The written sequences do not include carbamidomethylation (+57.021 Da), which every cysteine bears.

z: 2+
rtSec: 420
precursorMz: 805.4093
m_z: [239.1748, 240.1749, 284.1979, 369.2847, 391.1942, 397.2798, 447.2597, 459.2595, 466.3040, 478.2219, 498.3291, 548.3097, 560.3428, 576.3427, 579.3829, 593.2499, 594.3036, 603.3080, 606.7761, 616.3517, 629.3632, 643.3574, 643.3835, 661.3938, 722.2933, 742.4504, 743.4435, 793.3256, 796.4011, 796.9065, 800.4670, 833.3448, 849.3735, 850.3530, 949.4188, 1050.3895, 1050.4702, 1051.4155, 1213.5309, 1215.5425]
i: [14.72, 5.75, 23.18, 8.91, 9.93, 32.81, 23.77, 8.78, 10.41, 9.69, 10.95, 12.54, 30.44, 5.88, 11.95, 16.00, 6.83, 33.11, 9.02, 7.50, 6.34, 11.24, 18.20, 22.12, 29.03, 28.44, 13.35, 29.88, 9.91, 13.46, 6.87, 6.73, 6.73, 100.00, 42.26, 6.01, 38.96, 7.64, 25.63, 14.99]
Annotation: 850.3530 (y8) | 949.4188 (y9) | 1050.4702 (y10) | 397.2798 (b4) | 560.3428 (b5) | 793.3256 (y7) | 722.2933 (y6) | 742.4504 (b7-H2O) | 1213.5309 (y11) | 447.2597 (internal AVLY) | 284.1979 (b3) | 661.3938 (b6) | 643.3835 (b6-H2O) | 593.2499 (y5) | 796.9065 (precursor-H2O 2+ iso1) | 391.1942 (y3) | 796.4011 (precursor-H2O 2+) | 478.2219 (y4) | 369.2847 (a4)
Proposed sequence: IAVLYTVGAEN(deam)SESR
Conf.: firm
Formula: C69H112N18O26
Precursor error: +2.8 ppm
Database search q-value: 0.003
Taxon: Acetivibrio thermocellus
Precursor neutral mass: 1608.804 Da
Stretches of unproven order: I1-V3, E13-R15

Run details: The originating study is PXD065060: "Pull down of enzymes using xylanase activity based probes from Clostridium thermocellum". Organism(s): Acetivibrio thermocellus DSM 2360. The sample: strain: DSM 2360; material: secretome; medium: MTC medium with cellobiose. The proteins were cleaved with trypsin. Spectra from timsTOF HT.